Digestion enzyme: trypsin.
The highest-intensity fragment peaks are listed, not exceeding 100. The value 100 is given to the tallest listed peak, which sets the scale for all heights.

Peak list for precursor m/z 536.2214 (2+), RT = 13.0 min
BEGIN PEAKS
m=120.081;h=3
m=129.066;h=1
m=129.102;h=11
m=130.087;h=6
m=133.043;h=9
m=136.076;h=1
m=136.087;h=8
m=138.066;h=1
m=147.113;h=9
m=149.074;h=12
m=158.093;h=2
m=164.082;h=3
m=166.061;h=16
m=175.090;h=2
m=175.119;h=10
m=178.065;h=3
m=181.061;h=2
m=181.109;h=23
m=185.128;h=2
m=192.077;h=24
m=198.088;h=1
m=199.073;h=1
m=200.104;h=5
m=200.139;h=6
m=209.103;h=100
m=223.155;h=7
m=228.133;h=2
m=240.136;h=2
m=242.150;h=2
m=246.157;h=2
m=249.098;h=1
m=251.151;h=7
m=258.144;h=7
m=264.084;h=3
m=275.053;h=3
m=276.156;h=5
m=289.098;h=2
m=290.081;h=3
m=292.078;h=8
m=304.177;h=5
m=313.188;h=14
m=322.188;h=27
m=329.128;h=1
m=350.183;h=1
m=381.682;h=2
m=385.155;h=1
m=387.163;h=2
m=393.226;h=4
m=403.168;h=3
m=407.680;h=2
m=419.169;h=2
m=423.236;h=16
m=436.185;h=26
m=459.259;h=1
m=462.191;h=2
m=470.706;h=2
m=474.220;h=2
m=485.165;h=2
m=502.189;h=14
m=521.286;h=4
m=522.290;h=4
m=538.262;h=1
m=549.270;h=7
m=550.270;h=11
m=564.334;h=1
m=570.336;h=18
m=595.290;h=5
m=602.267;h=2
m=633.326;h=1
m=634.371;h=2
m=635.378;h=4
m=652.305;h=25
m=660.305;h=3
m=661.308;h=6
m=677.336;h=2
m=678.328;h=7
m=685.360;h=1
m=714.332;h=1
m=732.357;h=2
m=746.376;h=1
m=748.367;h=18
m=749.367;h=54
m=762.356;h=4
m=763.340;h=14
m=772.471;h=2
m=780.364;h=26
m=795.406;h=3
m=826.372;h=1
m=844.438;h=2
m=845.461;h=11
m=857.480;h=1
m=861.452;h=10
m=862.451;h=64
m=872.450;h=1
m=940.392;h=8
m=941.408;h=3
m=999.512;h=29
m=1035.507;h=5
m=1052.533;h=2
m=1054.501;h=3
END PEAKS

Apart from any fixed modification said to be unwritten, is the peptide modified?
Yes. To report: carbamidomethylation on C2.

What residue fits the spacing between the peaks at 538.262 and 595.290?
The difference is 57.028, which corresponds to glycine (G), residue mass 57.021.

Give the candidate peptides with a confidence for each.
MC[Carbamidomethyl]QGGDFTR
ID confidence: secure

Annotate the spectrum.
175.119 = y(1); 423.236 = y(3); 538.262 = y(4); 595.290 = y(5); 652.305 = y(6); 780.364 = y(7); 940.392 = y(8); 470.706 = y(8)++; 292.078 = b(2); 158.093 = y(1)-NH3; 762.356 = y(7)-H2O; 763.340 = y(7)-NH3; 381.682 = y(7)-H2O++; 462.191 = y(8)-NH3++; 264.084 = a(2); 120.081 = Imm-F; 133.043 = Imm-C(cam)

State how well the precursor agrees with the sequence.
The m/z calculates to 536.2210, so the error is +0.8 ppm.

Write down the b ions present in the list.
b2.